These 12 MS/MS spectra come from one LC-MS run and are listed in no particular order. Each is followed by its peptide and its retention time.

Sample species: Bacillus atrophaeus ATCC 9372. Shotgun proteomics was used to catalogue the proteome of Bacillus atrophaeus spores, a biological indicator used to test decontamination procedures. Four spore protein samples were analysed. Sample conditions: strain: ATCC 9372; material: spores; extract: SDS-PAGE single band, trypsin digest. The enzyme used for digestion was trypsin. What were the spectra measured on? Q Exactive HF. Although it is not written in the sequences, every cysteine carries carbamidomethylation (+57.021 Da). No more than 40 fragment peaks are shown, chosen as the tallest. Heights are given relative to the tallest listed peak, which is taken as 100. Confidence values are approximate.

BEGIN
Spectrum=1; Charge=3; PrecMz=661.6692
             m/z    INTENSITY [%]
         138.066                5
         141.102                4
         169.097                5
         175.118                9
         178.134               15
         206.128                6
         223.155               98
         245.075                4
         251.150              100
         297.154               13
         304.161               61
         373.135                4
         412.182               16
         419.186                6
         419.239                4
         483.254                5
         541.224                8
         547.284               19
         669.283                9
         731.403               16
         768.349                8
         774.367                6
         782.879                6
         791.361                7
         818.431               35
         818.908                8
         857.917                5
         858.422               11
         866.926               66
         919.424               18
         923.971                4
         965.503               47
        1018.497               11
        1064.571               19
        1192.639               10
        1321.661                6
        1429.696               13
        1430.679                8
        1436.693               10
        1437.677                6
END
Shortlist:
#1 HLPAQDEQVFSAIKDER, probability 99%
Annotated peaks: 175.118 [y1] | 304.161 [y2] | 419.186 [y3] | 547.284 [y4] | 731.403 [y6] | 818.431 [y7] | 965.503 [y8] | 483.254 [y8^2] | 1064.571 [y9] | 1192.639 [y10] | 1321.661 [y11] | 782.879 [y13^2] | 866.926 [y15^2] | 251.150 [b2] | 419.239 [b4] | 791.361 [b7] | 919.424 [b8] | 1018.497 [b9] | 1436.693 [b13] | 774.367 [y13-17^2] | 857.917 [y15-18^2] | 858.422 [y15-17^2] | 223.155 [a2] | 141.102 [internal PA-28] | 169.097 [internal PA] | 245.075 [internal DE] | 297.154 [internal PAQ] | 373.135 [internal QDE] | 412.182 [internal PAQD] | 541.224 [internal PAQDE] | 669.283 [internal PAQDEQ]
Elution time: 68.0 minutes

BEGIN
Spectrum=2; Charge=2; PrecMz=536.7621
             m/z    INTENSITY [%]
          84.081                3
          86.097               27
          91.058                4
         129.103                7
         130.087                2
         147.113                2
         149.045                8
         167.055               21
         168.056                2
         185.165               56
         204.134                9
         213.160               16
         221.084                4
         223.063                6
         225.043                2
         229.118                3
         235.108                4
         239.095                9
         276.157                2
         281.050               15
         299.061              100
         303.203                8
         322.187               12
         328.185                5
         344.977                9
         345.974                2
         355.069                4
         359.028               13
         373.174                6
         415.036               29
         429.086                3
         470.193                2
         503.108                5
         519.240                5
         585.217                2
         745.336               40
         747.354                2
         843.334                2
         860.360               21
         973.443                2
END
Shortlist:
#1 VIDPENEEK, probability 99%
Annotated peaks: 147.113 [y1] | 276.157 [y2] | 519.240 [y4] | 745.336 [y6] | 373.174 [y6^2] | 860.360 [y7] | 973.443 [y8] | 213.160 [b2] | 328.185 [b3] | 129.103 [y1-18] | 130.087 [y1-17] | 843.334 [y7-17] | 185.165 [a2] | 84.081 [Imm-K-17] | 86.097 [Imm-L/I]
Elution time: 32.2 minutes

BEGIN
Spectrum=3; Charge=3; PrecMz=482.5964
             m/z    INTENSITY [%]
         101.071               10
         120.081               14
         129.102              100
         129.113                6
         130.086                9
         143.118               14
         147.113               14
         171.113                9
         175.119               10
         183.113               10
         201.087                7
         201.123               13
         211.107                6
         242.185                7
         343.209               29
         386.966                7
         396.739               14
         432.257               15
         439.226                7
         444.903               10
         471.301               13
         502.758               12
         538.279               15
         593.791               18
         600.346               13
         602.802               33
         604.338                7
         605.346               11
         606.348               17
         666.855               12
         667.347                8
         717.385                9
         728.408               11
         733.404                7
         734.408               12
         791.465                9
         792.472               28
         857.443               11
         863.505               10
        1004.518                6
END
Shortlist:
#1 LKEAFEQEKPAR, probability 99%
Annotated peaks: 175.119 [y1] | 343.209 [y3] | 471.301 [y4] | 600.346 [y5] | 728.408 [y6] | 857.443 [y7] | 1004.518 [y8] | 502.758 [y8^2] | 538.279 [y9^2] | 602.802 [y10^2] | 666.855 [y11^2] | 444.903 [y11^3] | 242.185 [b2] | 593.791 [y10-18^2] | 101.071 [Imm-Q] | 120.081 [Imm-F] | 129.113 [Imm-R]
Elution time: 25.9 minutes

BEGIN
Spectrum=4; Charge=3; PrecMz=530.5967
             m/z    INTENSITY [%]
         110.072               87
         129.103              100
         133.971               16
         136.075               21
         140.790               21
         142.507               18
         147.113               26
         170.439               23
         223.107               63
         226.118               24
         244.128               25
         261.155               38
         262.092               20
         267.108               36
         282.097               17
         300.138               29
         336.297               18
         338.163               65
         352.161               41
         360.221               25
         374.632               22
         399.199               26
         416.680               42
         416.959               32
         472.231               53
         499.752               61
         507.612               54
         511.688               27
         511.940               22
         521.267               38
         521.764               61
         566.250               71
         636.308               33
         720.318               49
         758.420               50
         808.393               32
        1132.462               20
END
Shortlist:
#1 HEIEGHEPMAVVNK, probability 99%
Annotated peaks: 147.113 [y1] | 261.155 [y2] | 360.221 [y3] | 758.420 [y7] | 267.108 [b2] | 566.250 [b5] | 352.161 [b6^2] | 416.680 [b7^2] | 129.103 [y1-18] | 244.128 [y2-17] | 300.138 [internal PMA] | 110.072 [Imm-H]
Elution time: 35.3 minutes

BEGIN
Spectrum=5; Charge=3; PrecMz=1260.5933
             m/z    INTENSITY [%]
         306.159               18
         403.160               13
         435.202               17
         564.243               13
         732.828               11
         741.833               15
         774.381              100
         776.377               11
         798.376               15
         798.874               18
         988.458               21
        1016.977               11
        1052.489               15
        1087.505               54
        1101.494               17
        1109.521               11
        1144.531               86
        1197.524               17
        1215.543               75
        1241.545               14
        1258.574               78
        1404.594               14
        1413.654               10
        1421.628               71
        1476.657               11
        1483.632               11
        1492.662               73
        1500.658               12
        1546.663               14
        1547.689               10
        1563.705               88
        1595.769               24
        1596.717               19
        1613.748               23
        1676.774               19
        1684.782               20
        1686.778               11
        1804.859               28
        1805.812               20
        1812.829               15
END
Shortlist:
#1 AMTNLASHSTSNPTSIAQYGAIAAYNGPSEPLEEMR, probability 99%
Annotated peaks: 306.159 [y2] | 435.202 [y3] | 564.243 [y4] | 774.381 [y6] | 1087.505 [y9] | 1144.531 [y10] | 1258.574 [y11] | 1421.628 [y12] | 1492.662 [y13] | 1563.705 [y14] | 1676.774 [y15] | 1804.859 [y17] | 1101.494 [b11] | 1215.543 [b12] | 1413.654 [b14] | 1500.658 [b15] | 1613.748 [b16] | 1684.782 [b17] | 1812.829 [b18] | 988.458 [b19^2] | 1016.977 [b20^2] | 1052.489 [b21^2] | 1241.545 [y11-17] | 1404.594 [y12-17] | 1546.663 [y14-17] | 1197.524 [b12-18] | 1483.632 [b15-17] | 741.833 [b15-18^2] | 1595.769 [b16-18] | 1596.717 [b16-17] | 798.376 [b16-18^2] | 798.874 [b16-17^2]
Elution time: 106.3 minutes

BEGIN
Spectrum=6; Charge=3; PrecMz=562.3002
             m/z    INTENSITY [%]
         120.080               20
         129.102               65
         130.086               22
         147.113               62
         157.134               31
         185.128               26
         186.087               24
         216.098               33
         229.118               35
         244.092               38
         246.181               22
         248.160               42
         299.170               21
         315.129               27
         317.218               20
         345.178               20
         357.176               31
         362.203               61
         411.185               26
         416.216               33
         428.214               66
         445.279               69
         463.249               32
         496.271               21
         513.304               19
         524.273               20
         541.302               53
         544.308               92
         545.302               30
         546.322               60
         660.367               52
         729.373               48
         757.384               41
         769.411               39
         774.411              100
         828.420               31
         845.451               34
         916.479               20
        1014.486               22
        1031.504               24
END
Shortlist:
#1 LANEILDAANNTGAAVK, probability 99%
Annotated peaks: 147.113 [y1] | 246.181 [y2] | 317.218 [y3] | 445.279 [y5] | 546.322 [y6] | 660.367 [y7] | 774.411 [y8] | 845.451 [y9] | 916.479 [y10] | 1031.504 [y11] | 185.128 [b2] | 299.170 [b3] | 428.214 [b4] | 541.302 [b5] | 769.411 [b7] | 129.102 [y1-18] | 130.086 [y1-17] | 757.384 [y8-17] | 828.420 [y9-17] | 1014.486 [y11-17] | 411.185 [b4-17] | 524.273 [b5-17] | 157.134 [a2] | 513.304 [a5] | 186.087 [internal AN] | 216.098 [internal NT] | 229.118 [internal LD] | 244.092 [internal NE] | 315.129 [internal ANE] | 357.176 [internal NEI]
Elution time: 84.0 minutes

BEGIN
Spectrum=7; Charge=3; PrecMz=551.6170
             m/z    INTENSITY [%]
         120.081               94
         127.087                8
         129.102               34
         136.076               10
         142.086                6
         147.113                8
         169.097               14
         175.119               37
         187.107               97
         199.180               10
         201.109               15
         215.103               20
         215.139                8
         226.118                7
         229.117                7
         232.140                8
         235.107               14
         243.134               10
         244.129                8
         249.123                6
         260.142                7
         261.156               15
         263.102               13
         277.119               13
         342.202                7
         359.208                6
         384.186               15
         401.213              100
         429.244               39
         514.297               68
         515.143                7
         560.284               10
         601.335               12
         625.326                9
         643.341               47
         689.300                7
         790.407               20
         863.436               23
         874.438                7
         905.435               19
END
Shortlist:
#1 MKVELFDFELPER, probability 99%
Annotated peaks: 175.119 [y1] | 401.213 [y3] | 201.109 [y3^2] | 514.297 [y4] | 643.341 [y5] | 790.407 [y6] | 905.435 [y7] | 260.142 [b2] | 359.208 [b3] | 601.335 [b5] | 863.436 [b7] | 384.186 [y3-17] | 625.326 [y5-18] | 215.139 [internal EL-28] | 229.117 [internal VE] | 235.107 [internal FD-28] | 243.134 [internal EL] | 249.123 [internal FE-28] | 263.102 [internal FD] | 277.119 [internal FE] | 342.202 [internal VEL] | 120.081 [Imm-F]
Elution time: 110.4 minutes

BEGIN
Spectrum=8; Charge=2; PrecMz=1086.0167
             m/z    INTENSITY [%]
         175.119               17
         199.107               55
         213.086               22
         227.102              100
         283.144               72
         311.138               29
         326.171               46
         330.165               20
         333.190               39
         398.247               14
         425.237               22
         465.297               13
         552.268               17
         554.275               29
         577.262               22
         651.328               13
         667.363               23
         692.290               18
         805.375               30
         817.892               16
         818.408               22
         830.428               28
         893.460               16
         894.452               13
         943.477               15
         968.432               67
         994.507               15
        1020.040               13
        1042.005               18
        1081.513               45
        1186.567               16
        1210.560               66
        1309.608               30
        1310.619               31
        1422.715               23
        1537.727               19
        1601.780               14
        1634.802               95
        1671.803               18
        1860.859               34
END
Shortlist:
#1 YFPEPDLVELYIDEDWK, probability 99%
Annotated peaks: 333.190 [y2] | 577.262 [y4] | 692.290 [y5] | 805.375 [y6] | 968.432 [y7] | 1081.513 [y8] | 1210.560 [y9] | 1309.608 [y10] | 1422.715 [y11] | 1537.727 [y12] | 1634.802 [y13] | 817.892 [y13^2] | 1860.859 [y15] | 311.138 [b2] | 283.144 [a2] | 199.107 [internal PE-28] | 213.086 [internal PD] | 227.102 [internal PE] | 326.171 [internal PDL] | 425.237 [internal PDLV] | 552.268 [internal PEPDL] | 651.328 [internal PEPDLV] | 667.363 [internal PDLVEL] | 1310.619 [y10 M+1]
Elution time: 121.7 minutes

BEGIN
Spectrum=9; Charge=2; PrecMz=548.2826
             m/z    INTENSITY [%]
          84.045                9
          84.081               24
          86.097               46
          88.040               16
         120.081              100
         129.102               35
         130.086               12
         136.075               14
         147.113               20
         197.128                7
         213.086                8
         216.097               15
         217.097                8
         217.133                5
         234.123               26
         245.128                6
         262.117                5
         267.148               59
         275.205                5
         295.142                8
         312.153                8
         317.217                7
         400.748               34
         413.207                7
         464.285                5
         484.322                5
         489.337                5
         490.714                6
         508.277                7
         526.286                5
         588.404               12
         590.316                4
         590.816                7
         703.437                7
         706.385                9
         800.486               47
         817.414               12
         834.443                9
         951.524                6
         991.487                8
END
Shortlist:
#1 NFQNQFGLK, probability 99%
Annotated peaks: 147.113 [y1] | 317.217 [y3] | 464.285 [y4] | 706.385 [y6] | 834.443 [y7] | 262.117 [b2] | 129.102 [y1-18] | 130.086 [y1-17] | 817.414 [y7-17] | 234.123 [a2] | 84.045 [Imm-Q-17] | 84.081 [Imm-K-17] | 86.097 [Imm-L/I] | 120.081 [Imm-F]
Probable co-eluting peptide: FFPDVTLKK, 2+, precursor 547.82. Ions: 275.205 [y2] | 295.142 [b2] | 489.337 [y4] | 588.404 [y5] | 703.437 [y6] | 800.486 [y7]
Elution time: 71.2 minutes

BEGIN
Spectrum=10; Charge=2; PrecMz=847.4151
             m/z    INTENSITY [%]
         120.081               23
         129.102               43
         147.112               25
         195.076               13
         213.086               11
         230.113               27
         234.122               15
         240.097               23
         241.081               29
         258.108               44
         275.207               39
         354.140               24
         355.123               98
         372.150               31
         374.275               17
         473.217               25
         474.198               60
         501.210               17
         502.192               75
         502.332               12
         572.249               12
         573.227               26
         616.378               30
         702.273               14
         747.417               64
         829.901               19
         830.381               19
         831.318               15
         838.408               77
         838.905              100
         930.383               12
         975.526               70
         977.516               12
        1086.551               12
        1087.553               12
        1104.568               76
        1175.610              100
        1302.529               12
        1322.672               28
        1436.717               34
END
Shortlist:
#1 QENFAEEVMNQVKK, probability 99%
Annotated peaks: 147.112 [y1] | 275.207 [y2] | 374.275 [y3] | 502.332 [y4] | 616.378 [y5] | 747.417 [y6] | 975.526 [y8] | 1104.568 [y9] | 1175.610 [y10] | 1322.672 [y11] | 1436.717 [y12] | 258.108 [b2] | 372.150 [b3] | 129.102 [y1-18] | 1086.551 [y9-18] | 240.097 [b2-18] | 241.081 [b2-17] | 354.140 [b3-18] | 355.123 [b3-17] | 501.210 [b4-18] | 502.192 [b4-17] | 572.249 [b5-18] | 573.227 [b5-17] | 702.273 [b6-17] | 831.318 [b7-17] | 930.383 [b8-17] | 1302.529 [b11-18] | 230.113 [a2] | 838.408 [precursor-18^2] | 838.905 [precursor-17^2] | 473.217 [internal VMNQ] | 474.198 [internal EVMN] | 120.081 [Imm-F] | 1087.553 [y9-18 M+1]
Elution time: 88.8 minutes

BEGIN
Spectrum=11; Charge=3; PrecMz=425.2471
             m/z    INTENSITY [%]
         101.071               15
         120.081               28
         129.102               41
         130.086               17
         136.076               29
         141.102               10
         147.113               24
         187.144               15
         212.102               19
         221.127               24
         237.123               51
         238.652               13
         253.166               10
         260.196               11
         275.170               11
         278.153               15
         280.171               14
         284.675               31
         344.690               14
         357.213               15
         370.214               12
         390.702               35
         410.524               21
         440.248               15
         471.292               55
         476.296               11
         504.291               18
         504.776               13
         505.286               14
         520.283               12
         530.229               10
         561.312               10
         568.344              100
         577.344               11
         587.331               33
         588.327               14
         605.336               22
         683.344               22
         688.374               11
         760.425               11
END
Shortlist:
#1 LRSFTTPPNLK, probability 99%
Annotated peaks: 147.113 [y1] | 260.196 [y2] | 471.292 [y4] | 568.344 [y5] | 284.675 [y5^2] | 504.291 [b4] | 605.336 [b5] | 129.102 [y1-18] | 130.086 [y1-17] | 357.213 [y3-17] | 253.166 [b2-17] | 587.331 [b5-18] | 688.374 [b6-18] | 344.690 [b6-18^2] | 476.296 [a4] | 577.344 [a5] | 212.102 [internal PN] | 120.081 [Imm-F]
Elution time: 53.9 minutes

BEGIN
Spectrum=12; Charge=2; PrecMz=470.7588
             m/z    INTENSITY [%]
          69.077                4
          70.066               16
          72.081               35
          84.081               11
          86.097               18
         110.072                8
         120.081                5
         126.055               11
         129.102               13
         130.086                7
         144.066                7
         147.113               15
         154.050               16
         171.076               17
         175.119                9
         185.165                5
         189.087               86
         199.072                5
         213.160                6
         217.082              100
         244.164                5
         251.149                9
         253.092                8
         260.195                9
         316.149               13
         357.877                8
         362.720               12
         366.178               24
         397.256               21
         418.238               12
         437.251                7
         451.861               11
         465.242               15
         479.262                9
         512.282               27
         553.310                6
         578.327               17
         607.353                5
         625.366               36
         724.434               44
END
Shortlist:
#1 SEVLDHIK, probability 99%
Annotated peaks: 147.113 [y1] | 260.195 [y2] | 397.256 [y3] | 512.282 [y4] | 625.366 [y5] | 724.434 [y6] | 362.720 [y6^2] | 217.082 [b2] | 316.149 [b3] | 129.102 [y1-18] | 130.086 [y1-17] | 607.353 [y5-18] | 418.238 [y7-18^2] | 199.072 [b2-18] | 189.087 [a2] | 185.165 [internal VL-28] | 213.160 [internal VL] | 251.149 [internal HI] | 253.092 [internal DH] | 366.178 [internal LDH] | 465.242 [internal VLDH] | 479.262 [internal LDHI] | 72.081 [Imm-V] | 84.081 [Imm-K-17] | 86.097 [Imm-L/I] | 110.072 [Imm-H]
Elution time: 36.5 minutes